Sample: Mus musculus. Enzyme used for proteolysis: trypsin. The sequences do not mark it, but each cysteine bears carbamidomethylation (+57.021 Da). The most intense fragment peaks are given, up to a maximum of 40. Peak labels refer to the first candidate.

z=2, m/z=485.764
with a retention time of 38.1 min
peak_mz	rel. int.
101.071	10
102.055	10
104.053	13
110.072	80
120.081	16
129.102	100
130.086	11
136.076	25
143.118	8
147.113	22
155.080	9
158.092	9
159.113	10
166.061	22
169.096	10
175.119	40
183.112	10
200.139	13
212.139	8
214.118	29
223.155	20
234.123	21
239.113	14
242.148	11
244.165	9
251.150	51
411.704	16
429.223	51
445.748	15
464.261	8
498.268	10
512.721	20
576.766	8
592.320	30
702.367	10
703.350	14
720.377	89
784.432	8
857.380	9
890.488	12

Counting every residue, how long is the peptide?
Residue count: 8.

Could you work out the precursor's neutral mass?
It comes to 969.513 Da, via (m/z − 1.00728) × 2.

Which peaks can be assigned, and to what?
175.119 y1, 464.261 y4, 592.320 y5, 720.377 y6, 429.223 y7^2, 251.150 b2, 158.092 y1-17, 703.350 y6-17, 223.155 a2, 101.071 Q immonium, 110.072 H immonium, 120.081 F immonium

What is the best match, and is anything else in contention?
LHQQAAFR
ID confidence: 99%
Lower-ranked matches: none in contention

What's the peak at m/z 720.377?
m/z: 720.377 | Ion: y6 | Description: the last 6 residues (QQAAFR), charge 1+

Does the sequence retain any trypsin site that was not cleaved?
No.

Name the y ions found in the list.
y1, y4, y5, y6 and y7.